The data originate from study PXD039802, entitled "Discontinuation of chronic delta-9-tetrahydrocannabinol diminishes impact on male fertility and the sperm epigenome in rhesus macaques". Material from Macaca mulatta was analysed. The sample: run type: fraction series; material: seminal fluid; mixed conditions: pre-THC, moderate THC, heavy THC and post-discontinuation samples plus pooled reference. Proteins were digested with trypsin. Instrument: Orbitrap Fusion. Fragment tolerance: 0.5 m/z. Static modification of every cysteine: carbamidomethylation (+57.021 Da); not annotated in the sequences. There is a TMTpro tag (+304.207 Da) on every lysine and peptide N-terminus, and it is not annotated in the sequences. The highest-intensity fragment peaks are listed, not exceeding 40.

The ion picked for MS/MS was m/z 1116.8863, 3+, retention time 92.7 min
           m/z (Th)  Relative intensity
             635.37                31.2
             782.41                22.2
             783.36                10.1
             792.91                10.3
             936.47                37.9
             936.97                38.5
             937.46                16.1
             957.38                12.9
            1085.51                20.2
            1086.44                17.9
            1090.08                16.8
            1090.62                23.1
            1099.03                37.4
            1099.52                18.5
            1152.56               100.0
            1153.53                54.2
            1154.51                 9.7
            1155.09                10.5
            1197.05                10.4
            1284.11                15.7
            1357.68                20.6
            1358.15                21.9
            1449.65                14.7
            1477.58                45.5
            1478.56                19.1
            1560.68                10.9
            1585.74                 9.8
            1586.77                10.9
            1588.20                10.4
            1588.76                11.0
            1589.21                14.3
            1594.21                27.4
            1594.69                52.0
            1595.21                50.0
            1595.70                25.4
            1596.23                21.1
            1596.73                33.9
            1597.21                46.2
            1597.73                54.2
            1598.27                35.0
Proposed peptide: FCETNEYGGN[+0.9840]SLSKPCIFPSIYR
Probability correct: 55%
Not ruled out: FCETN[+0.9840]EYGGNSLSKPCIFPSIYR (30%)
Precursor neutral mass: 3347.637 Da
Assignments, assuming the first: 635.37 (y5), 782.41 (y6), 783.36 (y6 iso1), 936.97 (y13^2+), 1085.51 (b6), 1090.08 (b14-H2O^2+), 1099.03 (b14^2+), 1152.56 (y9), 1153.53 (y9 iso1), 1197.05 (y18^2+), 1284.11 (b17^2+), 1358.15 (b18^2+), 1477.58 (b10), 1478.56 (b10 iso1), 1588.20 (b22^2+)